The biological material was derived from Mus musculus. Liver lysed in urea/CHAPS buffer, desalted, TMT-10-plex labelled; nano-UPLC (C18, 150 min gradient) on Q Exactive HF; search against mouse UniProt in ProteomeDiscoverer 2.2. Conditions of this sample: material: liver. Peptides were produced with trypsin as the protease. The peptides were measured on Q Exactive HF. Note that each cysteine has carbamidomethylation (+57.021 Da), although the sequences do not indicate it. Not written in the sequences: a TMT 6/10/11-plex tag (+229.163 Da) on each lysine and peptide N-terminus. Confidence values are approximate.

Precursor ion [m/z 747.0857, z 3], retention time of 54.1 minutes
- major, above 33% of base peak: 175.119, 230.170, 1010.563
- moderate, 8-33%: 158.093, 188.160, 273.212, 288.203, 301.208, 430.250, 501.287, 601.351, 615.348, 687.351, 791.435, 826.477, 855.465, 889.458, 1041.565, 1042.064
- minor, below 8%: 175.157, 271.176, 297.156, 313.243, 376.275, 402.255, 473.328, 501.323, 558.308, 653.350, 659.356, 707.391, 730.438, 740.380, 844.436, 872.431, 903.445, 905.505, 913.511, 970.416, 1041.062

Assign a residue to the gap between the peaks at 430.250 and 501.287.
The interval measures 71.037 and matches alanine (A), residue mass 71.037.

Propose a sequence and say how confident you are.
AEAGEGQKPSPAQLELR
Conf.: confident

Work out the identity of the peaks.
175.12,y1
288.20,y2
826.48,y7
913.51,y8
1010.56,y9
905.51,y15 2+
301.21,b1
430.25,b2
501.29,b3
558.31,b4
687.35,b5
872.43,b7
615.35,b8 2+
707.39,b10 2+
791.44,b12 2+
855.47,b13 2+
158.09,y1-NH3
271.18,y2-NH3
273.21,a1
402.26,a2
659.36,a5
844.44,a7
297.16,internal-PAQ
230.17,tag ion

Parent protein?
Pyridoxal kinase (Pdxk, Q8K183), residues 276 to 292.

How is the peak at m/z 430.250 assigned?
Peak m/z 430.250 -> b2: the first 2 residues (AE), charge 1+.